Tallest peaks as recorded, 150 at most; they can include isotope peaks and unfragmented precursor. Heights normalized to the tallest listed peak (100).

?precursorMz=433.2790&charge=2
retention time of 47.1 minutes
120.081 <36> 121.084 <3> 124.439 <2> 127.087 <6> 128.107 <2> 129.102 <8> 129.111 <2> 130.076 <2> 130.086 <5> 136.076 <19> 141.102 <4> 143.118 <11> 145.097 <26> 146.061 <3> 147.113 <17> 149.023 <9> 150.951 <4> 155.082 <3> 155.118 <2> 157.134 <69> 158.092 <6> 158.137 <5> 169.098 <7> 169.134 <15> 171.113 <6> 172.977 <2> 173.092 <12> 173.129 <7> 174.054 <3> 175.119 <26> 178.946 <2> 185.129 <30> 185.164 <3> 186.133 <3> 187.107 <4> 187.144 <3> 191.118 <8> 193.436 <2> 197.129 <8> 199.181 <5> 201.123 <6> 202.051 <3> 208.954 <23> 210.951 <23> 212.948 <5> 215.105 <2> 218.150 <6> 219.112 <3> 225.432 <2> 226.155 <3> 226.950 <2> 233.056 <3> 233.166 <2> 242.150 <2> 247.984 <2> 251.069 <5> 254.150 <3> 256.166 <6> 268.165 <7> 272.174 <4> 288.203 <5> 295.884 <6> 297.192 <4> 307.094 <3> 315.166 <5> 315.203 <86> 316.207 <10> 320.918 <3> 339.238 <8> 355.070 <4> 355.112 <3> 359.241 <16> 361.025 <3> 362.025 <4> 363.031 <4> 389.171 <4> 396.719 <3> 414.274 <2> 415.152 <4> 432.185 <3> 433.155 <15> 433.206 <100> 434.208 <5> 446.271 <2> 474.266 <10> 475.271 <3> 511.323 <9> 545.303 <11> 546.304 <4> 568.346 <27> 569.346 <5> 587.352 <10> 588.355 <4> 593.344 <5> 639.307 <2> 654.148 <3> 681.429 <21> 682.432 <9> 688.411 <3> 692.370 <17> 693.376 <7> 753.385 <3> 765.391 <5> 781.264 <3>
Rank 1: ALLGPVPAK
Confidence: 99%
PTMs: none | Cleavages seen: 7 of 8 | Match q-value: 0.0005 | Source protein: Uncharacterized protein (PTSG_09777, F2UP12) | Position in protein: 1822-1830 | Neutral mass: 864.543 Da
Peaks accounted for: 129.102: y1-H2O, 130.086: y1-NH3, 147.113: y1, 157.134: a2, 158.137: a2 isotope, 185.129: b2, 186.133: b2 isotope, 201.123: y2-NH3, 218.150: y2, 254.150: int(GPV), 256.166: y5^2+, 268.165: int(LGP), 297.192: y3-H2O, 315.203: y3, 316.207: y3 isotope, 414.274: y4, 511.323: y5, 568.346: y6, 569.346: y6 isotope, 681.429: y7, 682.432: y7 isotope

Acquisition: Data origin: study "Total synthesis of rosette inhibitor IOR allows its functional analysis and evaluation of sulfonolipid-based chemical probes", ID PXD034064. Cleaved with trypsin.